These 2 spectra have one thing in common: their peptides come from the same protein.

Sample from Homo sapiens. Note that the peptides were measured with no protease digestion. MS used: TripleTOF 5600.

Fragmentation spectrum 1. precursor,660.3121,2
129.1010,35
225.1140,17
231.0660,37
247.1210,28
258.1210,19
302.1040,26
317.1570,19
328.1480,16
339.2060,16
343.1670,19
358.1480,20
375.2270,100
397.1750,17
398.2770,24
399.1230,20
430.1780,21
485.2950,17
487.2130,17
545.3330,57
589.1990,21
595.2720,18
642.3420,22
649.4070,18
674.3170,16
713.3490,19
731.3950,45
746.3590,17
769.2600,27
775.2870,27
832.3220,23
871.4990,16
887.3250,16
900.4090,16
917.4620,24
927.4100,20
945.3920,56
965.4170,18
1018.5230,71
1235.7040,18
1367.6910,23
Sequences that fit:
1. DDATDAWGIKVE | near certain
What each peak is:
* 231.0660 = b2
* 247.1210 = y2
* 258.1210 = internal AW
* 302.1040 = b3
* 375.2270 = y3
* 398.2770 = internal GIKV
* 430.1780 = internal DAWG
* 545.3330 = y5
* 589.1990 = b6
* 731.3950 = y6
* 775.2870 = b7
* 832.3220 = b8
* 917.4620 = y8
* 927.4100 = b9-H2O
* 945.3920 = b9
* 1018.5230 = y9

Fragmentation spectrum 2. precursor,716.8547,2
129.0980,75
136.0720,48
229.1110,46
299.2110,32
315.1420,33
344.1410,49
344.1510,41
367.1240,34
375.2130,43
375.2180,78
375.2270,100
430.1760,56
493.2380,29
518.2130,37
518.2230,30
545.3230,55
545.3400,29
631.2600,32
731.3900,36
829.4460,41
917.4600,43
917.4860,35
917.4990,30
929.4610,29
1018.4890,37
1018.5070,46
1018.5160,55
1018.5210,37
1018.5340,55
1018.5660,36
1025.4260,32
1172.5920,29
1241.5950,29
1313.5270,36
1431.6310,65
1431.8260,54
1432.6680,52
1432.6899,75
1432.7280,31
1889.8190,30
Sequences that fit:
1. LDDATDAWGIKVE | near certain
What each peak is:
* 229.1110 = b2
* 315.1420 = internal AWG
* 344.1410 = b3
* 375.2270 = y3
* 545.3230 = y5
* 631.2600 = b6
* 731.3900 = y6
* 917.4600 = y8
* 1018.5210 = y9
* 1432.6680 = p

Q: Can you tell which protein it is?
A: Stomatin (STOM, P27105).

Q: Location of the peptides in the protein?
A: LDDATDAWGIKVE (178-190), DDATDAWGIKVE (179-190).

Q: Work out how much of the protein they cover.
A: They cover 5% of the protein, 13 of its 288 residues.